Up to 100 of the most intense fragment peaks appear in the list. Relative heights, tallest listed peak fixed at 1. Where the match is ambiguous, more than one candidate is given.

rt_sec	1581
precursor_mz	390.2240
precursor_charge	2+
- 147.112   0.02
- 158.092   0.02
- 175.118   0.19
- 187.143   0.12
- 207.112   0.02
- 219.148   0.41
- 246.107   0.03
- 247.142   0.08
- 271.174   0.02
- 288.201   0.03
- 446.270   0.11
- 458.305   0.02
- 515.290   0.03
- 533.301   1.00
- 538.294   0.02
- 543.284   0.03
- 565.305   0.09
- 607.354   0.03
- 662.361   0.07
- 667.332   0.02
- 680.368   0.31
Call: VFSGTLR
Reliability: 0.99
Mods: none
Monoisotopic mass: 778.4337 Da
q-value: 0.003
Observed mass: 778.433 Da
Marked peaks: y5 (533.301); a2 (219.148); y6 (680.368); y1 (175.118); y4 (446.270); b2 (247.142); y6-H2O (662.361); y2 (288.201); y5-H2O (515.290); int(SGT) (246.107); y2-NH3 (271.174); y1-NH3 (158.092)

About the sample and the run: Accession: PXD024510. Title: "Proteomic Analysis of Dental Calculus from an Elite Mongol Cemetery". Dental calculus demineralised and proteins extracted by SP3 modified for calculus, trypsin digestion; nanoLC on C18 HSS T3 column, Q Exactive or Q Exactive HF, data-dependent top-12 HCD. Conditions of this sample: organism: Homo sapiens; material: dental calculus (archaeological); extract: SP3 protein extraction, trypsin digest. Protease for the digest: trypsin.